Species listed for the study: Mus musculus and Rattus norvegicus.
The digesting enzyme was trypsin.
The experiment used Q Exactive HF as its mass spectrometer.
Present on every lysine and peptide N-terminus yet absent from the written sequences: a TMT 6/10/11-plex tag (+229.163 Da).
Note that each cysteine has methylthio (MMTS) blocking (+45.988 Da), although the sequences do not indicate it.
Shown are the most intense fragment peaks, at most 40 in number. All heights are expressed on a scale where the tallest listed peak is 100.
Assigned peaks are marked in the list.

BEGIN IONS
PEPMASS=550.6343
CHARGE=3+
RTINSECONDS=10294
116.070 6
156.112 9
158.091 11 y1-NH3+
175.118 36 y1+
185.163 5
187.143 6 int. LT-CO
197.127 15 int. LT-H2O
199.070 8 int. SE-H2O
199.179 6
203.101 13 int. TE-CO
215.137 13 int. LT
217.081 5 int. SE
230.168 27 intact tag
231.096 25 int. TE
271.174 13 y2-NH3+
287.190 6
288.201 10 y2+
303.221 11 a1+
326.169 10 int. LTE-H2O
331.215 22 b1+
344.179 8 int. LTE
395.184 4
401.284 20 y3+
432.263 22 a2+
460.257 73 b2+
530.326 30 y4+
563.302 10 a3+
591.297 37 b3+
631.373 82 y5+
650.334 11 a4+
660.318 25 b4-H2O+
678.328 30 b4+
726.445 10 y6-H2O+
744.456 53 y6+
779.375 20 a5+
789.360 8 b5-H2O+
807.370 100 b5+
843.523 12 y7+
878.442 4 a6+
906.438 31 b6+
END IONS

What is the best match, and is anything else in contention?
TEMSEVLTEILR
Estimated confidence: 0.99

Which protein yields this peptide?
Mitochondrial import inner membrane translocase subunit TIM44 (Timm44, O35857, Mus musculus), residues 294 to 305; the same sequence is also encoded elsewhere (other genes: 1).

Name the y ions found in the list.
y1, y2, y3, y4, y5, y6 and y7.

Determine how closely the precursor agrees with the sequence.
Compared with the calculated m/z (550.6376), the error amounts to -5.9 ppm.

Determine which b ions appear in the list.
b1, b2, b3, b4, b5 and b6.